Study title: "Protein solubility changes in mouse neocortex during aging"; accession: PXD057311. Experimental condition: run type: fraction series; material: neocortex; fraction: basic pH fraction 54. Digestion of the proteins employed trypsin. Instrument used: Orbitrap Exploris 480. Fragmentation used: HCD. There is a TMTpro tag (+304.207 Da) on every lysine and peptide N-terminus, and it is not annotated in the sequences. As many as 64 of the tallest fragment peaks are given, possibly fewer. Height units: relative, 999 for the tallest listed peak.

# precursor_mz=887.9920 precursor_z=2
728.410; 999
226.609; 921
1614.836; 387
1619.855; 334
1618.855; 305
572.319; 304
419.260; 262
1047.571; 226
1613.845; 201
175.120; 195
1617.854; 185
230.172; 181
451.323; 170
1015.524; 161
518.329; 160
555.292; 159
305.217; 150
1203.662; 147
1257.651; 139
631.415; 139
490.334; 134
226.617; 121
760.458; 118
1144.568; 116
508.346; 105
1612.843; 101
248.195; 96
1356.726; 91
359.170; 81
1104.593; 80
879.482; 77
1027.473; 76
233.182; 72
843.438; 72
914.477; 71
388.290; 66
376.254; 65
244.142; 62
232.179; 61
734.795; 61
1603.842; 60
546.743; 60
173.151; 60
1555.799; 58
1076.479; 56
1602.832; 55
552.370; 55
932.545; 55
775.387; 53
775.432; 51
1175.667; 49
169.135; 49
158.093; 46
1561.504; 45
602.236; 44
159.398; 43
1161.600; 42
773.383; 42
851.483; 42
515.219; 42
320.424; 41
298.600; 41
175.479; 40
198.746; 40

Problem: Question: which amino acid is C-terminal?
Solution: Arginine, symbol R.

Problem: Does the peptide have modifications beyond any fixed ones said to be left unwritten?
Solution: Modifications to report: none.

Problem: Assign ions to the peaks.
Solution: 728.410 = y7, 572.319 = y5, 419.260 = b1, 1047.571 = b7, 175.120 = y1, 1015.524 = y10, 518.329 = b2, 555.292 = y5-NH3, 305.217 = tag ion, 1203.662 = b9, 1257.651 = y12, 631.415 = b3, 490.334 = a2, 760.458 = b4, 1144.568 = y11, 1356.726 = y13, 359.170 = y3-NH3, 1104.593 = b8, 879.482 = precursor-NH3^2, 843.438 = y8, 914.477 = y9, 244.142 = y2-H2O, 932.545 = b6, 1175.667 = a9, 158.093 = y1-NH3

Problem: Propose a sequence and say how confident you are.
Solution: NVLETADGVPVNSR
P(correct): 0.99

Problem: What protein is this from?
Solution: Disco-interacting protein 2 homolog A (Dip2a, Q8BWT5), residues 207 to 220.

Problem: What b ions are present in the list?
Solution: b1, b2, b3, b4, b6, b7, b8 and b9.